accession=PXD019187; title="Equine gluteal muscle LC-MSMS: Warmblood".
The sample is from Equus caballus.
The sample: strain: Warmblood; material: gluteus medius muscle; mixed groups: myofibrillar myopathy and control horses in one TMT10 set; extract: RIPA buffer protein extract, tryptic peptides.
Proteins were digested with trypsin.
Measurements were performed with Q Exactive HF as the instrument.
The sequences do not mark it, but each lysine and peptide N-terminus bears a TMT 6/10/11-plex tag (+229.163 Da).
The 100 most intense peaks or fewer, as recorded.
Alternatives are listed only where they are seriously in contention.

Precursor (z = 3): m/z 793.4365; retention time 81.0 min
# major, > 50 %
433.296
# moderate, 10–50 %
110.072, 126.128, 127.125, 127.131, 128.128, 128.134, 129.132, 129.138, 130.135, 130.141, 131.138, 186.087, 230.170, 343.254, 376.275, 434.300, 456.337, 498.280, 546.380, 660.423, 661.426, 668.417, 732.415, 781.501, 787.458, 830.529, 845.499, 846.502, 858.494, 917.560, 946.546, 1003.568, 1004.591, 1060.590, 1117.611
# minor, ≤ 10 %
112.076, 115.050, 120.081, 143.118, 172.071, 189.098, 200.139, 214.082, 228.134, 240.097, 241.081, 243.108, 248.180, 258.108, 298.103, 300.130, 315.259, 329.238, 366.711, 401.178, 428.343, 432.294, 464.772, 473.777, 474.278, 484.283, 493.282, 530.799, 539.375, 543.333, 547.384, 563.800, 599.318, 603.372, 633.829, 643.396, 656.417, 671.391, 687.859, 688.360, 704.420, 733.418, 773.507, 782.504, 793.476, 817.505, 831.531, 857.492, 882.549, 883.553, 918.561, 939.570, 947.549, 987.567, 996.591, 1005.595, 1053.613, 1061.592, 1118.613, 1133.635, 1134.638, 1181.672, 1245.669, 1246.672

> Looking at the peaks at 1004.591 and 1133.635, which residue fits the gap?
Spacing 129.044 -> glutamate (E), residue mass 129.043.

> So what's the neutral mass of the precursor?
M = (m/z − 1.00728) × 3 = 2377.288 Da.

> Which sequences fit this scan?
LIM(+15.99)ELTGGGQESSGLNLGK
Match probability: 0.99

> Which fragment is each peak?
376.275 y(1), 433.296 y(2), 546.380 y(3), 660.423 y(4), 773.507 y(5), 830.529 y(6), 917.560 y(7), 1004.591 y(8), 1133.635 y(9), 343.254 b(1), 456.337 b(2), 603.372 b(3), 732.415 b(4), 845.499 b(5), 946.546 b(6), 1003.568 b(7), 1060.590 b(8), 1117.611 b(9), 1245.669 b(10), 643.396 y(4)-NH3, 987.567 y(8)-NH3, 539.375 b(3)-CH4SO, 668.417 b(4)-CH4SO, 781.501 b(5)-CH4SO, 882.549 b(6)-CH4SO, 939.570 b(7)-CH4SO, 996.591 b(8)-CH4SO, 1053.613 b(9)-CH4SO, 1181.672 b(10)-CH4SO, 315.259 a(1), 428.343 a(2), 704.420 a(4), 817.505 a(5), 115.050 internal-GG, 172.071 internal-GGG, 186.087 internal-GQ, 200.139 internal-LN-CO, 228.134 internal-LN, 240.097 internal-QE-H2O, 243.108 internal-GGQ, 258.108 internal-QE, 300.130 internal-GGGQ, 230.170 tag ion, 126.128 reporter, 127.125 reporter, 127.131 reporter, 128.128 reporter, 128.134 reporter, 129.132 reporter, 129.138 reporter, 130.135 reporter, 130.141 reporter, 131.138 reporter, 434.300 y(2) M+1, 547.384 y(3) M+1, 661.426 y(4) M+1, 733.418 b(4) M+1, 782.504 b(5)-CH4SO M+1, 831.531 y(6) M+1, 846.502 b(5) M+1, 883.553 b(6)-CH4SO M+1, 918.561 y(7) M+1, 947.549 b(6) M+1, 1005.595 y(8) M+1, 1061.592 b(8) M+1, 1118.613 b(9) M+1, 1134.638 y(9) M+1, 1246.672 b(10) M+1

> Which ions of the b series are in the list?
b1, b2, b3, b4, b5, b6, b7, b8, b9 and b10.

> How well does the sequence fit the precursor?
With a calculated m/z of 793.4382, the error comes to -2.2 ppm.

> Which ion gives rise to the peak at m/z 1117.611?
It is b(9) at m/z 1117.611: the first 9 residues (LIMELTGGG), charge 1+.

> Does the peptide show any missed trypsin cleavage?
None.